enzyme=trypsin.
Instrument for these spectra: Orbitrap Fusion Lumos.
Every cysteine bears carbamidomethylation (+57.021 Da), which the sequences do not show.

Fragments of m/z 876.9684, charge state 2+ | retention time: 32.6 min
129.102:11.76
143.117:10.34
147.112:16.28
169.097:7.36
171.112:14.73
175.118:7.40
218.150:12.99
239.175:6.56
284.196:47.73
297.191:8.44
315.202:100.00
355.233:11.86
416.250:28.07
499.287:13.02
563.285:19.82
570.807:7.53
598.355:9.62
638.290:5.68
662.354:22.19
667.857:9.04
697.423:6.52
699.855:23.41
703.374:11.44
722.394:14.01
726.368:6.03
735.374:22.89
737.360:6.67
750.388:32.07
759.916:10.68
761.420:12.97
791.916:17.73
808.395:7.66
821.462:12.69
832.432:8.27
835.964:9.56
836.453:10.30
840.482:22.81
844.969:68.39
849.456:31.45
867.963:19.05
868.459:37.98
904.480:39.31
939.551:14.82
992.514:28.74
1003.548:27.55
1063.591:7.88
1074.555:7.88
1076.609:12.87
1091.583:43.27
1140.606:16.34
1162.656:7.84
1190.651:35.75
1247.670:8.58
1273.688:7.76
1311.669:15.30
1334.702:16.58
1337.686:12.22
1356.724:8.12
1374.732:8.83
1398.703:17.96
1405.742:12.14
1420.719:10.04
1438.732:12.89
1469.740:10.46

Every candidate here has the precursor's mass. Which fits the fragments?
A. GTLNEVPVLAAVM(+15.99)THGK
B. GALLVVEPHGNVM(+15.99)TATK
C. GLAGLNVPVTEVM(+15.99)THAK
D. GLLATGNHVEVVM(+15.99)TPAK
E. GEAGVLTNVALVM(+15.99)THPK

Chosen: D (GLLATGNHVEVVM(+15.99)TPAK). In terms of matched b and y ions, the counts are 1 for A, 4 for B, 5 for C, 20 for D and 1 for E.

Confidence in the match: secure, 99%
Peak identities: 147.112 y1; 218.150 y2; 315.202 y3; 416.250 y4; 563.285 y5; 662.354 y6; 761.420 y7; 1398.703 y13; 699.855 y13^2+; 1469.740 y14; 735.374 y14^2+; 791.916 y15^2+; 171.112 b2; 284.196 b3; 355.233 b4; 992.514 b10; 1091.583 b11; 1190.651 b12; 1337.686 b13; 1438.732 b14; 129.102 y1-H2O; 297.191 y3-H2O; 499.287 y5-CH4SO; 598.355 y6-CH4SO; 697.423 y7-CH4SO; 1334.702 y13-CH4SO; 667.857 y13-CH4SO^2+; 1405.742 y14-CH4SO; 703.374 y14-CH4SO^2+; 726.368 y14-H2O^2+; 759.916 y15-CH4SO^2+; 1074.555 b11-NH3; 1273.688 b13-CH4SO; 1374.732 b14-CH4SO; 1420.719 b14-H2O; 143.117 a2; 1063.591 a11; 1162.656 a12; 844.969 parent-CH4SO^2+; 867.963 parent-H2O^2+; 868.459 parent-NH3^2+; 169.097 PA internal